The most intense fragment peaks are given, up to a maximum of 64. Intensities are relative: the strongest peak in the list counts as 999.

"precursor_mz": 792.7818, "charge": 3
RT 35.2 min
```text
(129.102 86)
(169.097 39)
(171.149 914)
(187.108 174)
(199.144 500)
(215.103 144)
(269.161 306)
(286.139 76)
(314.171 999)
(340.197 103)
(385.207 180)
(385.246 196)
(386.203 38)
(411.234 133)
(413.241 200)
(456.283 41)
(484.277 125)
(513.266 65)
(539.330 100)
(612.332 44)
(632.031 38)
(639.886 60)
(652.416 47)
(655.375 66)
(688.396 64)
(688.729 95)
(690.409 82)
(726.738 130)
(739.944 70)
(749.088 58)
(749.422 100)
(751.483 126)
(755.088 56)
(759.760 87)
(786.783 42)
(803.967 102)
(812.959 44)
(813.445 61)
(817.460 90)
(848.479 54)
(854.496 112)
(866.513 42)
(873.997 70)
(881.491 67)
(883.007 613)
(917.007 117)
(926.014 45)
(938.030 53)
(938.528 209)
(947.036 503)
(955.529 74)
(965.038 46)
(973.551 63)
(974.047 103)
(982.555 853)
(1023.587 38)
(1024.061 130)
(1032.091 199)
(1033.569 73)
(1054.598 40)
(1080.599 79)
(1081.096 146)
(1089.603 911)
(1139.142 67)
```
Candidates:
* VVDVAQGTQVTGRKADVIKAAHL	99%
Modified residues: none
Matched intensity: 87%
Bonds covered: 18 of 22
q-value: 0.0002
Taxon: Homo sapiens
Residues whose order the peaks leave open: G12-A15, H22-L23
Ion assignments:
```text
(129.102 86) [?]
(169.097 39) [?]
(171.149 914) [a2]
(187.108 174) [VD-CO internal]
(199.144 500) [b2]
(215.103 144) [VD internal]
(269.161 306) [y2]
(286.139 76) [DVA internal]
(314.171 999) [b3]
(340.197 103) [y3]
(385.207 180) [VDVA internal]
(385.246 196) [a4]
(386.203 38) [GTQV internal]
(411.234 133) [y4]
(413.241 200) [b4]
(456.283 41) [a5]
(484.277 125) [b5]
(513.266 65) [?]
(539.330 100) [y5]
(612.332 44) [b6]
(632.031 38) [?]
(639.886 60) [y12 2+]
(652.416 47) [y6]
(655.375 66) [?]
(688.396 64) [y20 3+]
(688.729 95) [y20 3+ M+1]
(690.409 82) [y13 2+]
(726.738 130) [y21 3+]
(739.944 70) [y14 2+]
(749.088 58) [?]
(749.422 100) [?]
(751.483 126) [y7]
(755.088 56) [?]
(759.760 87) [y22 3+]
(786.783 42) [prec-H2O 3+]
(803.967 102) [y15 2+]
(812.959 44) [?]
(813.445 61) [?]
(817.460 90) [?]
(848.479 54) [?]
(854.496 112) [y16 2+]
(866.513 42) [y8]
(873.997 70) [y17-H2O 2+]
(881.491 67) [?]
(883.007 613) [y17 2+]
(917.007 117) [?]
(926.014 45) [?]
(938.030 53) [y18-H2O 2+]
(938.528 209) [y18-NH3 2+]
(947.036 503) [y18 2+]
(955.529 74) [?]
(965.038 46) [?]
(973.551 63) [y19-H2O 2+]
(974.047 103) [y19-NH3 2+]
(982.555 853) [y19 2+]
(1023.587 38) [?]
(1024.061 130) [?]
(1032.091 199) [y20 2+]
(1033.569 73) [?]
(1054.598 40) [b21 2+]
(1080.599 79) [y21-H2O 2+]
(1081.096 146) [y21-NH3 2+]
(1089.603 911) [y21 2+]
(1139.142 67) [y22 2+]
```

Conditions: The material is from Homo sapiens. Sample conditions: strain: HEK 293T; extract: chymotrypsin digest. Protease: chymotrypsin. Precursors were fragmented using HCD; instrument: Q Exactive.